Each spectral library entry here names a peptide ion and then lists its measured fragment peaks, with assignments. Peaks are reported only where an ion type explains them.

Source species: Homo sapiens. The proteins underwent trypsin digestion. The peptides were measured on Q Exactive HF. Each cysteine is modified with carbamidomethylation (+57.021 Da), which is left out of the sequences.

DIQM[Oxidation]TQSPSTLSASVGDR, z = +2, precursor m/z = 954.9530
175.119 18 y1+
201.123 20 a2+
212.103 4 TQ-H2O internal
229.118 14 b2+
230.115 5 TQ internal
242.149 3 IQ internal
249.089 5 M[Oxidation]T internal
276.101 11 QM[Oxidation] internal
290.146 3 y2+
347.167 28 y3+
357.177 25 b3+
359.138 11 QM[Oxidation]T-H2O internal
377.149 11 QM[Oxidation]T internal
464.180 3 M[Oxidation]TQS internal
504.211 16 b4+
533.266 4 y5+
587.248 10 b5-H2O+
605.258 8 b5+
691.338 7 y7+
715.308 5 b6-H2O+
756.353 4 b7-CH4SO+
802.338 5 b7-H2O+
820.349 9 b7+
831.890 4 y16-H2O++
905.468 10 y9+
992.507 6 y10+
1071.543 5 y11-H2O+
1089.552 100 y11+
1158.579 5 y12-H2O+
1176.585 62 y12+
1286.630 5 y13-H2O+
1304.644 19 y13+
1387.687 4 y14-H2O+
1405.689 22 y14+
Assignment confidence: 99%

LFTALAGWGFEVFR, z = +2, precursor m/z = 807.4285
120.081 67 Imm-F
145.097 5 TA-CO internal
159.092 9 Imm-W
173.093 8 TA internal
175.119 21 y1+
185.129 6 AL internal
231.115 6 FT-H2O internal
233.165 38 a2+
249.124 8 FT internal
261.160 26 b2+
268.165 10 TAL-H2O internal
286.177 19 TAL internal
302.150 12 FTA-H2O internal
320.162 6 FTA internal
322.185 10 y2+
344.198 22 b3-H2O+
357.213 8 TALA internal
362.209 16 b3+
415.233 21 b4-H2O+
421.254 11 y3+
433.243 14 b4+
550.302 5 y4+
697.363 7 y5+
754.387 39 y6+
940.480 22 y7+
997.487 100 y8+
1068.526 76 y9+
1181.610 24 y10+
1252.645 15 y11+
Assignment confidence: 99%

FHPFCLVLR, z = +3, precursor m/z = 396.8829
86.097 81 Imm-L/I
110.072 13 Imm-H
112.087 4 Imm-R-NH3
120.081 25 Imm-F
133.043 35 Imm-C(cam)
158.092 12 y1-NH3+
175.119 49 y1+
185.165 14 LV-CO internal
213.160 7 LV internal
217.134 11 PF-CO internal
245.128 10 PF internal
257.139 8 a2+
271.176 15 y2-NH3+
285.134 54 b2+
288.203 69 y2+
382.187 7 b3+
387.271 100 y3+
405.159 21 PFC internal
500.355 40 y4+
529.255 11 b4+
660.382 7 y5+
689.287 17 b5+
802.367 6 b6+
Assignment confidence: 99%